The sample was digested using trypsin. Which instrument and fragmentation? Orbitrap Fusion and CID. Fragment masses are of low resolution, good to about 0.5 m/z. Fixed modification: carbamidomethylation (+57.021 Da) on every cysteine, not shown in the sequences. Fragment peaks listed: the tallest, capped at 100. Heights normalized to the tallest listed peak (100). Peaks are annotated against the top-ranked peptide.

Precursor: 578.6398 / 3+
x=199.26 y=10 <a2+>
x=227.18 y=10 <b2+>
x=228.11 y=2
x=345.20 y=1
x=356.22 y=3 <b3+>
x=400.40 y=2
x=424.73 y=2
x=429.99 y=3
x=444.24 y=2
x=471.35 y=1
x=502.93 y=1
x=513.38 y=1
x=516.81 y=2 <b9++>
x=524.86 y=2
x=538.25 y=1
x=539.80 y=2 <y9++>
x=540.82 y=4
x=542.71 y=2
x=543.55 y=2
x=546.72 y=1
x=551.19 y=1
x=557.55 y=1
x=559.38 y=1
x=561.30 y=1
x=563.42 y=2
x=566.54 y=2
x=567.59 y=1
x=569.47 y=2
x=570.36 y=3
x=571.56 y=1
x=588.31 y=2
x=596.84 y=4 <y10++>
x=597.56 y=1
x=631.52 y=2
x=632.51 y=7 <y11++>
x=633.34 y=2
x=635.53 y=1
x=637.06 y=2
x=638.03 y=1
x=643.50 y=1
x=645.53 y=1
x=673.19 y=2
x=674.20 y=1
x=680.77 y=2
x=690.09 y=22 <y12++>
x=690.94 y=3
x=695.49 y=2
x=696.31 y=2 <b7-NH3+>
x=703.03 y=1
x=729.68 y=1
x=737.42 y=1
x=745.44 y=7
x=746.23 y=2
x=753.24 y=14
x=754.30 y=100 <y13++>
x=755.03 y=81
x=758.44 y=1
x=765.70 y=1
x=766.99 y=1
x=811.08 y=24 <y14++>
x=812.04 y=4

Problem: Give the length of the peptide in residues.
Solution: Residues: 15.

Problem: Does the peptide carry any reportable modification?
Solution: No reportable modification.

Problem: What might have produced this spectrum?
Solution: ILEDANGYREEVVAR - high, 99%

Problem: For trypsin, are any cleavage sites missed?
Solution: No cut occurred after R9, so the count is 1.

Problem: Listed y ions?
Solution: y9, y10, y11, y12, y13 and y14.

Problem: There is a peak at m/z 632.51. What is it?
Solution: At m/z 632.51: y11++, corresponding to the last 11 residues (ANGYREEVVAR), charge 2+.

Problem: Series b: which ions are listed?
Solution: b2, b3 and b9.